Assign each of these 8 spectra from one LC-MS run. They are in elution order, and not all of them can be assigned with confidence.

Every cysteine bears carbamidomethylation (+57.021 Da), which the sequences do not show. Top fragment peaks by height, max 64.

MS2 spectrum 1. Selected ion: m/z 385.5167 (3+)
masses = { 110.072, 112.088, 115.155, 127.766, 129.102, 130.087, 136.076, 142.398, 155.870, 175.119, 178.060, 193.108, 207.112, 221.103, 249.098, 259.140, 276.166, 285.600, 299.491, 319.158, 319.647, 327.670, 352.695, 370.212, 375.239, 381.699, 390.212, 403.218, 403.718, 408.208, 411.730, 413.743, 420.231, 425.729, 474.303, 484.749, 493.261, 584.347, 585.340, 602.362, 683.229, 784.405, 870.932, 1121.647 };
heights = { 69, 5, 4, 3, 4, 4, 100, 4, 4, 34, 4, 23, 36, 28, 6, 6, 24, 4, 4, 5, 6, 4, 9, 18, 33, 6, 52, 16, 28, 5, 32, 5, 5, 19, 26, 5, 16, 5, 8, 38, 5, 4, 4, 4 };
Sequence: AYT(ph)HQVVTR
Chance of being right: 98%
Next best: none close
Fragment assignments: 110.072: immonium H; 112.088: immonium R-NH3; 136.076: immonium Y; 175.119: y1; 207.112: a2; 259.140: y2-NH3; 276.166: y2; 370.212: y6(2+); 375.239: y3; 411.730: y7-H3PO4(2+); 474.303: y4; 493.261: y8-H3PO4(2+); 584.347: y5-H2O; 585.340: y5-NH3; 602.362: y5

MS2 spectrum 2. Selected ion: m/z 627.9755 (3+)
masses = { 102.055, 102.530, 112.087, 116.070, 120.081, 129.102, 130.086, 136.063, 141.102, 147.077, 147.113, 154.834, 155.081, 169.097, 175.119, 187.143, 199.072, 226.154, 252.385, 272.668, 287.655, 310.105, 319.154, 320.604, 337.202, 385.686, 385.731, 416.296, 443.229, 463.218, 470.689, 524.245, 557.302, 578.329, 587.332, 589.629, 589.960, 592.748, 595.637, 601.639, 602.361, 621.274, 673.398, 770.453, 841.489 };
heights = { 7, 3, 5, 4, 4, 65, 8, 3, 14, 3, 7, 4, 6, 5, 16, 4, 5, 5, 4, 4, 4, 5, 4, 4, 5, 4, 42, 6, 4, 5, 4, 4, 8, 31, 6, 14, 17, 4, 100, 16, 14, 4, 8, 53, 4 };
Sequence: LKGSGAS(ph)SGDTAPAADKLR
Chance of being right: 35%
Next best: LKGSGASS(ph)GDTAPAADKLR, 25%; LKGS(ph)GASSGDTAPAADKLR, 25%
Fragment assignments, taking the likeliest candidate: 112.087: immonium R-NH3; 141.102: b3-H2O(2+); 175.119: y1; 337.202: y6(2+); 385.731: y7(2+); 416.296: y3; 470.689: b10(2+); 602.361: y5; 673.398: y6; 770.453: y7; 841.489: y8

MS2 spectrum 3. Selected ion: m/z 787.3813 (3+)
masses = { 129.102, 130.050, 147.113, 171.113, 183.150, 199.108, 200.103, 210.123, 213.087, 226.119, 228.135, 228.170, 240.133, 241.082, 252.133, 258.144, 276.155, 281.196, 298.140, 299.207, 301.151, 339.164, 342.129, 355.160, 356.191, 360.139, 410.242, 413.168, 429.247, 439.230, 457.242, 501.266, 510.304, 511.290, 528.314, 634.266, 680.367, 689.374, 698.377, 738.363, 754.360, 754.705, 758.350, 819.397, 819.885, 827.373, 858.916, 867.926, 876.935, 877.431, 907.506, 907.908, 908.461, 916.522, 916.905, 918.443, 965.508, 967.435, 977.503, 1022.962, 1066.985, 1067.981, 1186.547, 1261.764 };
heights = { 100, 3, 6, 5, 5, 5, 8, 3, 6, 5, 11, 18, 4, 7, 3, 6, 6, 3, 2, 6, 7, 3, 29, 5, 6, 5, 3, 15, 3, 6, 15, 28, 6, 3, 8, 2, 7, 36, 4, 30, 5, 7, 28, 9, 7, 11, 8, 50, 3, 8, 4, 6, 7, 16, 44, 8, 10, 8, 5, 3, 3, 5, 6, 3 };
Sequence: VKAQTPPGPSLSGSKS(ph)PCPQEK
Chance of being right: 90%
Next best: none close
Fragment assignments: 129.102: y1-H2O; 147.113: y1; 228.170: b2; 252.133: internal-PPG; 258.144: y2-H2O; 276.155: y2; 281.196: b3-H2O; 299.207: b3; 301.151: internal-AQT; 339.164: internal-PGPS; 355.160: internal-PQE; 410.242: b4-NH3; 429.247: internal-KAQT; 501.266: y4; 510.304: b5-H2O; 511.290: b5-NH3; 528.314: b5; 754.360: y21(3+); 758.350: y6; 819.397: y16-H3PO4(2+); 827.373: y7-H3PO4; 867.926: y17-H3PO4(2+); 907.908: y17-H2O(2+); 918.443: y18-H3PO4(2+); 967.435: y18(2+); 1022.962: y19-NH3(2+); 1066.985: y20(2+); 1186.547: y11-H3PO4

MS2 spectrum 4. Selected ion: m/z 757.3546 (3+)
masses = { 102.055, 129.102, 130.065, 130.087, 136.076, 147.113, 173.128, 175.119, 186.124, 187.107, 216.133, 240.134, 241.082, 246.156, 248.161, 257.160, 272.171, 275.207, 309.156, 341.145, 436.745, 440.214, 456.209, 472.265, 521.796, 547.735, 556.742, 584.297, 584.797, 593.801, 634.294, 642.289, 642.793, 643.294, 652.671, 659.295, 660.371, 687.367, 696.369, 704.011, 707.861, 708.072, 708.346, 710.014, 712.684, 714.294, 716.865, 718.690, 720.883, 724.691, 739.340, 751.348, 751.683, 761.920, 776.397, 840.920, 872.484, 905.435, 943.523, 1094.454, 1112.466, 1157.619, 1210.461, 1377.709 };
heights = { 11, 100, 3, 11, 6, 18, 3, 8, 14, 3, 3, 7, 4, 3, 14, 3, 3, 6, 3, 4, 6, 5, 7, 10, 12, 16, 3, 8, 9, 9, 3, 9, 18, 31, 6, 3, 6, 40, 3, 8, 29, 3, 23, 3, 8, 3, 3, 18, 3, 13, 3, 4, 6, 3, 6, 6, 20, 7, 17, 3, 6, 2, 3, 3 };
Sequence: ESKEEETS(ph)IDVAGKPNEVTK
Chance of being right: 50%
Next best: ESKEEET(ph)SIDVAGKPNEVTK, 30%; ES(ph)KEEETSIDVAGKPNEVTK, 10%
Fragment assignments, taking the likeliest candidate: 102.055: a1; 129.102: y1-H2O; 130.087: y1-NH3; 147.113: y1; 248.161: y2; 257.160: internal-AGK; 341.145: internal-PNE; 436.745: y8(2+); 440.214: internal-PNEV; 456.209: b4-H2O; 472.265: y9(2+); 521.796: y10(2+); 687.367: y6; 714.294: b6-H2O; 720.883: y14-H3PO4(2+); 724.691: precursor-H3PO4(3+); 751.348: precursor-H2O(3+); 751.683: precursor-NH3(3+); 872.484: y8; 943.523: y9; 1157.619: y11; 1210.461: b10-H2O

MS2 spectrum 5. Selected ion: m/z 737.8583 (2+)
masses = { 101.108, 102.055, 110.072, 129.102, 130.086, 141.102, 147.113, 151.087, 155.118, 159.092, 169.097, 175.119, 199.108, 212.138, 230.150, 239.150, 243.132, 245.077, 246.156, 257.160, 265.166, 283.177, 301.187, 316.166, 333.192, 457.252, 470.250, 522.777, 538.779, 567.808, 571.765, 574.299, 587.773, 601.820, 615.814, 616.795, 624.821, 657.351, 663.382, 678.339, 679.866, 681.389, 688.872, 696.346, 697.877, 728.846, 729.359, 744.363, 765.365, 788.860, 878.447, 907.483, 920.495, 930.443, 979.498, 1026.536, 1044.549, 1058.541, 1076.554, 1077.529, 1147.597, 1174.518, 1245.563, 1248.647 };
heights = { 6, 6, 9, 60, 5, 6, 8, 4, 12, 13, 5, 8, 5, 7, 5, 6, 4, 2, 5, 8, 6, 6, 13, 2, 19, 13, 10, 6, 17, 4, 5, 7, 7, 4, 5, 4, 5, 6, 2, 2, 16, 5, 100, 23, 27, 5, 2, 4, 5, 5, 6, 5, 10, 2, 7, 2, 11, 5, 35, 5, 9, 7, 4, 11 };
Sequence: KTAPTLS(ph)PEHWK
Chance of being right: 99%
Next best: none close
Fragment assignments: 101.108: a1; 102.055: immonium E; 110.072: immonium H; 129.102: y1-H2O; 130.086: y1-NH3; 141.102: internal-AP-CO; 147.113: y1; 159.092: immonium W; 169.097: internal-AP; 199.108: internal-PT; 212.138: b2-H2O; 230.150: b2; 283.177: b3-H2O; 301.187: b3; 316.166: y2-NH3; 333.192: y2; 470.250: y3; 522.777: b10-H3PO4(2+); 538.779: y9-H3PO4(2+); 571.765: b10(2+); 574.299: y10-H3PO4(2+); 587.773: y9(2+); 615.814: b11-H3PO4(2+); 624.821: y11-H3PO4(2+); 678.339: y5-H2O; 681.389: b7-H3PO4; 688.872: precursor-H3PO4(2+); 696.346: y5; 728.846: precursor-H2O(2+); 765.365: y6-H3PO4; 878.447: y7-H3PO4; 907.483: b9-H3PO4; 979.498: y8-H3PO4; 1044.549: b10-H3PO4; 1076.554: y9-H3PO4; 1147.597: y10-H3PO4; 1174.518: y9; 1245.563: y10; 1248.647: y11-H3PO4

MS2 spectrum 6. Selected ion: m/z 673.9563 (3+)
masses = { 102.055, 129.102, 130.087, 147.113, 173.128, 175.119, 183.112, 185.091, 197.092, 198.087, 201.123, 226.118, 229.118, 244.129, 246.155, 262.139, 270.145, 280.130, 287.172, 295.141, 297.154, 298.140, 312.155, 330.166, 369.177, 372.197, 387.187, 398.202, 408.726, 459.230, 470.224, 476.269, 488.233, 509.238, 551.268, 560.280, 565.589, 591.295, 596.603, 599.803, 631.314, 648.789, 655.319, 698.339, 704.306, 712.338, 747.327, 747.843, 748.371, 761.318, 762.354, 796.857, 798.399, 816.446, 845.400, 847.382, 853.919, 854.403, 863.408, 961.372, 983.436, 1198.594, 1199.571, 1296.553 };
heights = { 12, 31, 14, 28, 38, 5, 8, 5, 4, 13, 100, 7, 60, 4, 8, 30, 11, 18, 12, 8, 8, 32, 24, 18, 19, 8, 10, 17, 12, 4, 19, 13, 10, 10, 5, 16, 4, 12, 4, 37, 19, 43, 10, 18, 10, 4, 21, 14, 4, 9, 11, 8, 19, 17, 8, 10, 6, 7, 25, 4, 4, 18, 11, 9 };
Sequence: VETVS(ph)QPSES(ph)PKDTIDK
Chance of being right: 90%
Next best: VETVS(ph)QPS(ph)ESPKDTIDK, 5%
Fragment assignments, taking the likeliest candidate: 102.055: immonium E; 129.102: y1-H2O; 130.087: y1-NH3; 147.113: y1; 185.091: internal-PS; 201.123: a2; 226.118: internal-QP; 229.118: b2; 244.129: y2-H2O; 262.139: y2; 312.155: b3-H2O; 330.166: b3; 408.726: y7(2+); 476.269: y4; 551.268: y10-H3PO4(2+); 591.295: y5; 599.803: y11-H3PO4(2+); 648.789: y11(2+); 704.306: y12-NH3(2+); 747.327: y13-H3PO4(2+); 796.857: y14-H3PO4(2+); 816.446: y7; 847.382: y15-H3PO4(2+); 983.436: y8; 1198.594: y11-H3PO4

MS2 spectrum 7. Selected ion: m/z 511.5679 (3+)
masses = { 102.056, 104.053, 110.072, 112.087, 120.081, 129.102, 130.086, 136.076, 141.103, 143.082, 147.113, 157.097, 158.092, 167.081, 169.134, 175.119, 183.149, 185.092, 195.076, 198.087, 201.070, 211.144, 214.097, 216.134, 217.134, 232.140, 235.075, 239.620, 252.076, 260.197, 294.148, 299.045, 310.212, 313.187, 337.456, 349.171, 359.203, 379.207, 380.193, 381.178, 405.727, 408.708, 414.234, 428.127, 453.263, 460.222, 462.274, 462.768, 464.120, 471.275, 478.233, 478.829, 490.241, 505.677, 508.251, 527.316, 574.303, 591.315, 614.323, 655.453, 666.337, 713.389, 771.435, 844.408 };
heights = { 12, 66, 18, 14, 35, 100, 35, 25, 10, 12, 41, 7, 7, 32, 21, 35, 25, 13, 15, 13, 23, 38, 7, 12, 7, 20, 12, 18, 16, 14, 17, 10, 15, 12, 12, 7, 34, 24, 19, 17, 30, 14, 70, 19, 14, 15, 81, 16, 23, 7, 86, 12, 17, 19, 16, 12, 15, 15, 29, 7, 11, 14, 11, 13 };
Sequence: MS(ph)PSKSPFLPSM(ox)K
Chance of being right: 85%
Next best: MSPSKS(ph)PFLPSM(ox)K, 10%
Fragment assignments, taking the likeliest candidate: 104.053: immonium M; 120.081: immonium F; 129.102: y1-H2O; 130.086: y1-NH3; 147.113: y1; 201.070: b2-H3PO4; 239.620: y4(2+); 294.148: y2; 299.045: b2; 313.187: internal-PSK; 349.171: b7-H3PO4(2+); 381.178: y3; 414.234: y4-CH4SO; 460.222: y4-H2O; 478.233: y4; 527.316: y5-CH4SO; 591.315: y5; 771.435: y7-CH4SO; 844.408: b8-H3PO4

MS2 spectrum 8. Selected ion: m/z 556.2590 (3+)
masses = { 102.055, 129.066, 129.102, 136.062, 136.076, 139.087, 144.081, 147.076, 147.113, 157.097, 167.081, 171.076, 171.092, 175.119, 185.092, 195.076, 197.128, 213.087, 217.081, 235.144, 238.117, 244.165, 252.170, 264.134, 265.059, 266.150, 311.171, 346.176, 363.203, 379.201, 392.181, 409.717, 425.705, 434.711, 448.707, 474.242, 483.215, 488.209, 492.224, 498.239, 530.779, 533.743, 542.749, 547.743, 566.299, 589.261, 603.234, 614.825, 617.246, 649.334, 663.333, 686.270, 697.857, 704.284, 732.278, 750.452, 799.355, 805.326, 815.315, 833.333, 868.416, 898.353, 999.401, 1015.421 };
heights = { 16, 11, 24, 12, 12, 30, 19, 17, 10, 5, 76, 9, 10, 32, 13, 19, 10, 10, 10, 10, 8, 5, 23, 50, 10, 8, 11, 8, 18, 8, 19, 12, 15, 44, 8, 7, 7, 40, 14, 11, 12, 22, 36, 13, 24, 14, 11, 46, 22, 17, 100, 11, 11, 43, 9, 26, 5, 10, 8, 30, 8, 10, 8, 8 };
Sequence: SSPS(ph)PALEQPFRDR
Chance of being right: 85%
Next best: none close
Fragment assignments: 102.055: immonium E; 147.076: a2; 175.119: y1; 409.717: y6(2+); 474.242: y7(2+); 498.239: y12(3+); 530.779: y8(2+); 566.299: y9(2+); 614.825: y10(2+); 649.334: y11-H3PO4(2+); 697.857: y12-H3PO4(2+)

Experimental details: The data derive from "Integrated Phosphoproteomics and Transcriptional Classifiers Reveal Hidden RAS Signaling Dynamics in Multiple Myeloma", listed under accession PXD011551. The analysed material came from Homo sapiens. Experimental condition: health: multiple myeloma; strain: AMO-1; extract: phosphopeptide enrichment (Fe3+-IMAC). The proteins had been digested by trypsin. Data were collected with HCD fragmentation on Q Exactive Plus.